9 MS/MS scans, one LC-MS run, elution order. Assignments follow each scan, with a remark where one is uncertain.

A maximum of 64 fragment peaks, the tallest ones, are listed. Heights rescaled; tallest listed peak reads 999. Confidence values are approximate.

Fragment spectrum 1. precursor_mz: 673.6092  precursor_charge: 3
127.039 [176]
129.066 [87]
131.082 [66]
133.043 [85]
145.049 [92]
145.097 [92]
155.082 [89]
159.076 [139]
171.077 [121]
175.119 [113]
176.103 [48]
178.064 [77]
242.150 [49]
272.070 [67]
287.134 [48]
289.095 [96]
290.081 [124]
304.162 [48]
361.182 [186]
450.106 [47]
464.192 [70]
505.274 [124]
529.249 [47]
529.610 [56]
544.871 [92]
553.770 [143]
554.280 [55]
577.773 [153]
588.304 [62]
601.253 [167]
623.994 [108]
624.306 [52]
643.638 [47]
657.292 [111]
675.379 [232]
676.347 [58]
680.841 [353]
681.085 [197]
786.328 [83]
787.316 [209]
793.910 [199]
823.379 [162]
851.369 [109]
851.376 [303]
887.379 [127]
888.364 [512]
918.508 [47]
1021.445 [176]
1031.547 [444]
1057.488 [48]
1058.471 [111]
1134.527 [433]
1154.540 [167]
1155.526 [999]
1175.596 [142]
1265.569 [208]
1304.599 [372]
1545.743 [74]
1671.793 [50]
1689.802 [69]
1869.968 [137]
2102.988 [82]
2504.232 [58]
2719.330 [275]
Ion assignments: [(175.12, "y(1)"), (304.16, "y(2)"), (464.19, "y(3)"), (601.25, "y(4)"), (786.33, "y(6)"), (887.38, "y(7)"), (1057.49, "y(9)"), (529.25, "y(9)++"), (1154.54, "y(10)"), (577.77, "y(10)++"), (159.08, "b(2)"), (287.13, "b(3)"), (1265.57, "y(11)-H2O"), (131.08, "a(2)"), (133.04, "imm(C(cam))")]
Candidate: TGQC[+57.0215]EC[+57.0215]Q[+0.9840]PGITGQHC[+57.0215]ER
Confidence: 0.65
Alternatives: TGQ[+0.9840]C[+57.0215]EC[+57.0215]QPGITGQHC[+57.0215]ER (prob. 0.25)
The peaks do not settle the modification site.
Precursor neutral mass: 2017.806 Da

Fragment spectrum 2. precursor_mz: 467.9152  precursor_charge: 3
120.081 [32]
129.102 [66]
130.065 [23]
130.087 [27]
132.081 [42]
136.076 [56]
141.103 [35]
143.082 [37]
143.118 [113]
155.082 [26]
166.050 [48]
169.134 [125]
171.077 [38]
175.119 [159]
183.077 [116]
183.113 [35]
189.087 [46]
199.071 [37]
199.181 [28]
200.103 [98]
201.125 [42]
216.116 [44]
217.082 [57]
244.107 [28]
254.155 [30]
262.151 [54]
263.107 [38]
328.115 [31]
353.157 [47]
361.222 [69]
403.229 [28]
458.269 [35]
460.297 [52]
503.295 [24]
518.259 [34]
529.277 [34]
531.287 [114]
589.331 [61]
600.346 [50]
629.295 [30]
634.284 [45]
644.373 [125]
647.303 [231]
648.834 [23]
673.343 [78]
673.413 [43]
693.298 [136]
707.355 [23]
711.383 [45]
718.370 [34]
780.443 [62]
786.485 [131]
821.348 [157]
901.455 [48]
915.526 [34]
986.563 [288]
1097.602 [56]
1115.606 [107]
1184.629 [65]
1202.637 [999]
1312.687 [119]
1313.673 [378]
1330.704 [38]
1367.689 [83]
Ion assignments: [(175.12, "y(1)"), (503.30, "y(4)"), (786.49, "y(6)"), (915.53, "y(7)"), (458.27, "y(7)++"), (986.56, "y(8)"), (1115.61, "y(9)"), (1202.64, "y(10)"), (1330.70, "y(11)"), (200.10, "b(2)"), (1097.60, "y(9)-H2O"), (1184.63, "y(10)-H2O"), (1312.69, "y(11)-H2O"), (1313.67, "y(11)-NH3"), (183.08, "b(2)-NH3"), (189.09, "SE-CO internal"), (199.07, "SE-H2O internal"), (217.08, "SE internal"), (143.12, "imm(K(ac))")]
Candidate: AQSEAEK[+42.0106]LAKER
Confidence: 0.80
Alternatives: AQSEAEKLAK[+42.0106]ER (prob. 0.05)
The peaks do not settle the modification site.
Precursor neutral mass: 1400.724 Da

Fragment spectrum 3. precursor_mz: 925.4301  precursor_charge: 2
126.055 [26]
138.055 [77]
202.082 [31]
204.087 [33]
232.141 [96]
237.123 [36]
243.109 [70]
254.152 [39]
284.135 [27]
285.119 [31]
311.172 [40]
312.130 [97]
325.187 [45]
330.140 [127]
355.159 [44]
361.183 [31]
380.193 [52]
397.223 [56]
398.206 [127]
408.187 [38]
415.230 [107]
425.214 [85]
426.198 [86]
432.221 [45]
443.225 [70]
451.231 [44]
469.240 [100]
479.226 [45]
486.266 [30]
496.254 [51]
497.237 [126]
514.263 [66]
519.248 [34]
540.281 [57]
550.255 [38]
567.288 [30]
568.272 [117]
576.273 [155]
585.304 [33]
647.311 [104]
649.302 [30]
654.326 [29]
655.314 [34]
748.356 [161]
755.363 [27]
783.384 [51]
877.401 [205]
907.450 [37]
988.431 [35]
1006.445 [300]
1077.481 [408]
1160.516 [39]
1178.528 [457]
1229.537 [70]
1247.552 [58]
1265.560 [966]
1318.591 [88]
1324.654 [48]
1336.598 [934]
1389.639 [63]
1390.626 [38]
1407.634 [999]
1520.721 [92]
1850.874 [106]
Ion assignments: [(232.14, "y(2)"), (361.18, "y(3)"), (432.22, "y(4)"), (519.25, "y(5)"), (576.27, "y(6)"), (647.31, "y(7)"), (748.36, "y(8)"), (877.40, "y(9)"), (1006.45, "y(10)"), (1077.48, "y(11)"), (1178.53, "y(12)"), (1265.56, "y(13)"), (1336.60, "y(14)"), (1407.63, "y(15)"), (1520.72, "y(16)"), (243.11, "b(3)"), (330.14, "b(4)"), (443.23, "b(5)"), (514.26, "b(6)"), (585.30, "b(7)"), (988.43, "y(10)-H2O"), (1160.52, "y(12)-H2O"), (1247.55, "y(13)-H2O"), (1318.59, "y(14)-H2O"), (312.13, "b(4)-H2O"), (425.21, "b(5)-H2O"), (426.20, "b(5)-NH3"), (496.25, "b(6)-H2O"), (497.24, "b(6)-NH3"), (567.29, "b(7)-H2O"), (568.27, "b(7)-NH3"), (654.33, "b(8)-H2O"), (755.36, "b(9)-H2O"), (415.23, "a(5)"), (486.27, "a(6)"), (202.08, "NS internal")]
Candidate: AGNSLAASTAEETAGSAQ[+0.9840]GR
Confidence: 0.99
Precursor mass error: +0.4 ppm
Bond coverage: 16 of 19
Precursor neutral mass: 1848.846 Da
Residues whose order the peaks leave open: A1-N3, G19-R20

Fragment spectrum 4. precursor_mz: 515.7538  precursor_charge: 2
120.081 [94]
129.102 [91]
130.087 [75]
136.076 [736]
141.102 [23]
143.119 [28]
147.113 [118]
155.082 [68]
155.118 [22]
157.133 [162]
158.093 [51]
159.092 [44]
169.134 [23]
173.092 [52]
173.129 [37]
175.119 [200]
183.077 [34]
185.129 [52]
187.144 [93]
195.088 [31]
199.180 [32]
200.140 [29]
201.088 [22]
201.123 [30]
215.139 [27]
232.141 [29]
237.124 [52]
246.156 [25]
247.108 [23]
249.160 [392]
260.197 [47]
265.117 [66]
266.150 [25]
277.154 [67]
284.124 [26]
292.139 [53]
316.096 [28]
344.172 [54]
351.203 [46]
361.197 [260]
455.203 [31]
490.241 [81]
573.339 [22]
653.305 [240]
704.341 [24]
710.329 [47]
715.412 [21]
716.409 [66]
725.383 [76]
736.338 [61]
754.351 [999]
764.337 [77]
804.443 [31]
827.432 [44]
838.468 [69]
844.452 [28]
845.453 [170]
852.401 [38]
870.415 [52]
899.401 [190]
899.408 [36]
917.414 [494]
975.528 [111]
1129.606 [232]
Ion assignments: [(175.12, "y(1)"), (361.20, "y(2)"), (490.24, "y(3)"), (653.31, "y(4)"), (754.35, "y(5)"), (917.41, "y(6)"), (277.15, "b(2)"), (158.09, "y(1)-NH3"), (344.17, "y(2)-NH3"), (736.34, "y(5)-H2O"), (899.41, "y(6)-H2O"), (249.16, "a(2)"), (237.12, "YT-CO internal"), (247.11, "YT-H2O internal"), (265.12, "YT internal"), (136.08, "imm(Y)"), (159.09, "imm(W)")]
Candidate: IYTYQ[+0.9840]WR
Confidence: 0.99
Precursor mass error: +1.0 ppm
Bond coverage: 6 of 6
Precursor neutral mass: 1029.493 Da
Residues whose order the peaks leave open: none

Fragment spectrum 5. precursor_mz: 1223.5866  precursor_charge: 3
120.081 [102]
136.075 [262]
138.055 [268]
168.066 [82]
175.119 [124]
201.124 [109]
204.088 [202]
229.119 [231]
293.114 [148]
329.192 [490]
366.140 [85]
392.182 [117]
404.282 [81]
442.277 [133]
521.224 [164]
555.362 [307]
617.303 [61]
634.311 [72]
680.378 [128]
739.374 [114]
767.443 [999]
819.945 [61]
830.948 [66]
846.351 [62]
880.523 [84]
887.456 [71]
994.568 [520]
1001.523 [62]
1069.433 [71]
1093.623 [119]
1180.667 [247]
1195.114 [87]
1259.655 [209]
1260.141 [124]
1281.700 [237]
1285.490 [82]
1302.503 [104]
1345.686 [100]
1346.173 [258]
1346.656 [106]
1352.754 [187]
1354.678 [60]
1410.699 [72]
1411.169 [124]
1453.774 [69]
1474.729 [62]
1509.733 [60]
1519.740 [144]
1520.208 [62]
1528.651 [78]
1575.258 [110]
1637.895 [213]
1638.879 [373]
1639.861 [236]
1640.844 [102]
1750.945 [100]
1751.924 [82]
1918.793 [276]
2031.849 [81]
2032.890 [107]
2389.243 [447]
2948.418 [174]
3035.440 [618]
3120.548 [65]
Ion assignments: [(175.12, "y(1)"), (329.19, "y(3)"), (442.28, "y(4)"), (555.36, "y(5)"), (767.44, "y(7)"), (880.52, "y(8)"), (994.57, "y(9)"), (1093.62, "y(10)"), (1180.67, "y(11)"), (1281.70, "y(12)"), (1352.75, "y(13)"), (1637.90, "y(16)"), (1750.95, "y(17)"), (2389.24, "y(22)"), (1195.11, "y(22)++"), (1259.66, "y(23)++"), (1345.69, "y(25)++"), (2948.42, "y(27)"), (1474.73, "y(27)++"), (3035.44, "y(28)"), (229.12, "b(2)"), (392.18, "b(3)"), (521.22, "b(4)"), (634.31, "b(5)"), (1918.79, "b(16)"), (2031.85, "b(17)"), (1509.73, "y(28)-NH3++"), (201.12, "a(2)"), (293.11, "EY internal"), (136.08, "imm(Y)")]
Candidate: VEYELSEEGDEPQYLDLPSTATSVNIPDLLPGR with a sodium ion in place of a proton (+21.982 Da) (unlocalised)
Confidence: 0.90
Precursor neutral mass: 3667.738 Da

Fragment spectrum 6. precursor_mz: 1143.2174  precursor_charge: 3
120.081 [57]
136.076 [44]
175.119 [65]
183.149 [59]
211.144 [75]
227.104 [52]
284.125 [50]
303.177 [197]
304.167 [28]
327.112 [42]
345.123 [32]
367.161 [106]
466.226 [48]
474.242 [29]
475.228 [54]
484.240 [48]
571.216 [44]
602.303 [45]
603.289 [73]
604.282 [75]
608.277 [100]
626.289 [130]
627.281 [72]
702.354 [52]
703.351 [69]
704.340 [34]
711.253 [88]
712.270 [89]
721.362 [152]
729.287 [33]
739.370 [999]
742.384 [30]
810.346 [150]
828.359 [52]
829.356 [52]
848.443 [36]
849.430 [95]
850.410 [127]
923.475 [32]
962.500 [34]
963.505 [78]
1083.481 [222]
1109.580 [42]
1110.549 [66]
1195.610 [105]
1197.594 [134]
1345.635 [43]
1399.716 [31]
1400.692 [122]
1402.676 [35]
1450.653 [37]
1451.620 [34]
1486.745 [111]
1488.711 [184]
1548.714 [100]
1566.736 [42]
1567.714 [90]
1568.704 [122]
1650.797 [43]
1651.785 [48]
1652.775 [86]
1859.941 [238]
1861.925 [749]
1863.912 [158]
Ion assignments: [(175.12, "y(1)"), (303.18, "y(2)"), (475.23, "y(4)"), (703.35, "y(6)"), (850.41, "y(7)"), (963.51, "y(8)"), (1110.55, "y(9)"), (1197.59, "y(10)"), (1488.71, "y(13)"), (1651.79, "y(14)"), (1861.93, "y(16)"), (626.29, "b(6)"), (739.37, "b(7)"), (923.48, "b(9)"), (1083.48, "b(10)"), (1566.74, "b(15)"), (608.28, "b(6)-H2O"), (721.36, "b(7)-H2O"), (1450.65, "b(14)-NH3"), (1548.71, "b(15)-H2O"), (183.15, "IP-CO internal"), (211.14, "IP internal"), (227.10, "PE internal"), (284.13, "PEG internal"), (327.11, "PSC[+57.0215]-H2O internal"), (345.12, "PSC[+57.0215] internal"), (484.24, "PEGTV internal"), (571.22, "PSC[+57.0215]PE internal"), (120.08, "imm(F)"), (136.08, "imm(Y)"), (1652.78, "y(14) isotope")]
Candidate: HSQTTAIPSC[+57.0215]PEGTVPLYSGFSFLFVQ[+0.9840]GN[+0.9840]QR
Confidence: 0.65
Alternatives: HSQTTAIPSC[+57.0215]PEGTVPLYSGFSFLFVQ[+0.9840]GNQ[+0.9840]R (prob. 0.05); another sequence or form (prob. 0.30)
The peaks do not settle the modification site.
Precursor neutral mass: 3426.630 Da

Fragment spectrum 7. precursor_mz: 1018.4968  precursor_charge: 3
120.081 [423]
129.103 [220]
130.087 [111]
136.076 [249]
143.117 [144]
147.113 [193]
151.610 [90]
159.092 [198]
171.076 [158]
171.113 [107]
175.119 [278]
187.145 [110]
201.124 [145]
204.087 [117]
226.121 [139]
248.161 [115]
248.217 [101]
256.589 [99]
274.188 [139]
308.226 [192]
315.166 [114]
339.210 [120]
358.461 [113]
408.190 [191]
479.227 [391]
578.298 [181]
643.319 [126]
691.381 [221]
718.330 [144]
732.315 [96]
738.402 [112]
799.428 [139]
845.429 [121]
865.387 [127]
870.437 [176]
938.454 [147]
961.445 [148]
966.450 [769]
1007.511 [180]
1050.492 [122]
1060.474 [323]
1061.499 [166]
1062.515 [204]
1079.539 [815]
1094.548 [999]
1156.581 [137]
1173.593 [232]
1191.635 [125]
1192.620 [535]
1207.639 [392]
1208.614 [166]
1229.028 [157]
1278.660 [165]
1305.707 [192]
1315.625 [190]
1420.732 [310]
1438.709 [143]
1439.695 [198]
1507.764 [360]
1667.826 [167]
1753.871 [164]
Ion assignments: [(147.11, "y(1)"), (248.16, "y(2)"), (408.19, "y(3)"), (479.23, "y(4)"), (578.30, "y(5)"), (691.38, "y(6)"), (1007.51, "y(9)"), (1094.55, "y(10)"), (1207.64, "y(11)"), (1278.66, "y(12)"), (1438.71, "y(13)"), (1667.83, "y(15)"), (732.32, "b(7)"), (1060.47, "b(10)"), (1315.63, "b(13)"), (129.10, "y(1)-H2O"), (130.09, "y(1)-NH3"), (315.17, "AAAT internal")]
Candidate: TEDSGLQ[+0.9840]TQVIAAATQC[+57.0215]ALSTSQLVAC[+57.0215]TK
Confidence: 0.75
Alternatives: TEDSGLQTQ[+0.9840]VIAAATQC[+57.0215]ALSTSQLVAC[+57.0215]TK (prob. 0.15)
The peaks do not settle the modification site.
Precursor neutral mass: 3052.469 Da

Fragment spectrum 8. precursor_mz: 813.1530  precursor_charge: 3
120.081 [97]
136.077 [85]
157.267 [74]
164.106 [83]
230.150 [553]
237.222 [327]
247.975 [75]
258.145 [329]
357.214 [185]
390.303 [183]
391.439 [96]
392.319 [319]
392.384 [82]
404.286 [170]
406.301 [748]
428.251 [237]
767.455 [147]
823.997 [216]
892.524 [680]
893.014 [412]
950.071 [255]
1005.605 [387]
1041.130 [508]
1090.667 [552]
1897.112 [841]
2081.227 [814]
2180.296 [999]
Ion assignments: [(767.46, "y(13)++"), (824.00, "y(14)++"), (892.52, "y(15)++"), (1897.11, "y(16)"), (1005.61, "y(17)++"), (2081.23, "y(18)"), (1041.13, "y(18)++"), (2180.30, "y(19)"), (1090.67, "y(19)++"), (258.15, "b(2)"), (357.21, "b(3)"), (428.25, "b(4)"), (230.15, "a(2)"), (120.08, "imm(F)"), (136.08, "imm(Y)")]
Candidate: [+57.0215]-SLVAILHLLVALSQYFRAPIR
Confidence: 0.30
Alternatives: another sequence or form (prob. 0.70)
Precursor neutral mass: 2436.437 Da

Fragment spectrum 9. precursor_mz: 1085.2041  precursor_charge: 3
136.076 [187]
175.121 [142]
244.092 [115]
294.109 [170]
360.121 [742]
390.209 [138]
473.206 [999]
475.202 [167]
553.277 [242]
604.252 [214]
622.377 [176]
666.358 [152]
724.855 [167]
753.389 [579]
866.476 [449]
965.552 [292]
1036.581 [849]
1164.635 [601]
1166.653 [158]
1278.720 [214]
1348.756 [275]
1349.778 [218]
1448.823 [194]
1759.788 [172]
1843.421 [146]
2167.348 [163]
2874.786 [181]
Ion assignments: -
Candidate: unidentified
Precursor neutral mass: 3252.590 Da

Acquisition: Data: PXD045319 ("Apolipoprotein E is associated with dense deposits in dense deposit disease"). The sample was obtained from Homo sapiens. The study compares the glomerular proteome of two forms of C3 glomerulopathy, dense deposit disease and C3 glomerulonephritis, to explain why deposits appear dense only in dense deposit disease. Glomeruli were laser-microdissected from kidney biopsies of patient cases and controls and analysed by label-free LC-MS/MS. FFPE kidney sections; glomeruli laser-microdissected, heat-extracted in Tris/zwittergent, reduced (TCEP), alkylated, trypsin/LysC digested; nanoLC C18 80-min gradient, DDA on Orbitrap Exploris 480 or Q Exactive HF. Experimental condition: material: laser-microdissected glomeruli (FFPE kidney biopsy). The protease here was trypsin.